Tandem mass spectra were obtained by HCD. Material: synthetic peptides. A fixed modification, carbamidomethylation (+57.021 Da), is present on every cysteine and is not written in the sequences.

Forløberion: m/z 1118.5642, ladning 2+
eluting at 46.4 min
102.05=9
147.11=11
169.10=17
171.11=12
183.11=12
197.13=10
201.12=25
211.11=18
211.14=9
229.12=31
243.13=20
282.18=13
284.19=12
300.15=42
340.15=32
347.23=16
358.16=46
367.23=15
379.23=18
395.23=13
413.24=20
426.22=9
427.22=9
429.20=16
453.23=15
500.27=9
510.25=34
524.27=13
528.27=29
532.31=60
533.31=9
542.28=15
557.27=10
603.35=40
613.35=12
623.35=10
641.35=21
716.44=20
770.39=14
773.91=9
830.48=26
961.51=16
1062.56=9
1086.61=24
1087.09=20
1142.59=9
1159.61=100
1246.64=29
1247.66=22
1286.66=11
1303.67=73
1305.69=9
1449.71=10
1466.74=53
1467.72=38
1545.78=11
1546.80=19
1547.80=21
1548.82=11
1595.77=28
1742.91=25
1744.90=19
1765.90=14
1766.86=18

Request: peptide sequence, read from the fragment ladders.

The precursor has m/z 1118.5642 and charge 2+, which gives a neutral mass of 2235.114 Da.

From the C-terminus, the y series, with water plus one proton (19.018) as its origin:
y1 147.11: +128.09 = K
y3 347.23: +200.12 = maybe L/I + S, or T + V; order not shown
y5 532.31: +185.08 = maybe A + N, or G + Q; order not shown
y6 603.35: +71.04 = A
y7 716.44: +113.09 = L/I
y8 830.48: +114.04 = N
y9 961.51: +131.03 = M
y10 1062.56: +101.05 = T
y11 1159.61: +97.05 = P
y12 1246.64: +87.03 = S
y13 1303.67: +57.03 = G
y14 1466.74: +163.07 = Y
y15 1595.77: +129.03 = E
Delta mass, final y ion to intact peptide (MH+): 640.35 = residues left unassigned

The b-ion series, read from the N-terminus, with a start of 1.007 (one proton):
b2 229.12: +228.11 = maybe D + L/I, or E + V, or M + P; order not shown
b3 358.16: +129.04 = E
b5 528.27: +170.11 = maybe A + V, or G + L/I; order not shown
b6 641.35: +113.08 = L/I
b7 770.39: +129.04 = E

So far the sequence reads <gap 228.11>E<gap 170.11>LEYGSPTMNLA<gap 185.08><gap 200.12>K, with masses in place of the unread parts. I and L are not distinguished.

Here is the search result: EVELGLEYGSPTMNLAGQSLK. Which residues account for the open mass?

Gap 228.11 -> EV (228.111)
Gap 170.11 -> LG (170.106)
Gap 185.08 -> GQ (185.080)
Gap 200.12 -> SL (200.116)
Calculated mass 2235.109 Da; observed 2235.114 Da.

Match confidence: 99%
Marked peaks: 147.11: y1, 347.23: y3, 532.31: y5, 603.35: y6, 716.44: y7, 830.48: y8, 961.51: y9, 1062.56: y10, 1159.61: y11, 1246.64: y12, 1303.67: y13, 1466.74: y14, 1595.77: y15, 1765.90: y17, 229.12: b2, 358.16: b3, 528.27: b5, 641.35: b6, 770.39: b7, 1142.59: y11-NH3, 1286.66: y13-NH3, 1449.71: y14-NH3, 211.11: b2-H2O, 340.15: b3-H2O, 453.23: b4-H2O, 510.25: b5-H2O, 623.35: b6-H2O, 102.05: a1, 201.12: a2, 500.27: a5, 613.35: a6, 171.11: LG internal, 243.13: EL internal, 300.15: ELG internal, 413.24: ELGL internal, 557.27: PTMNL internal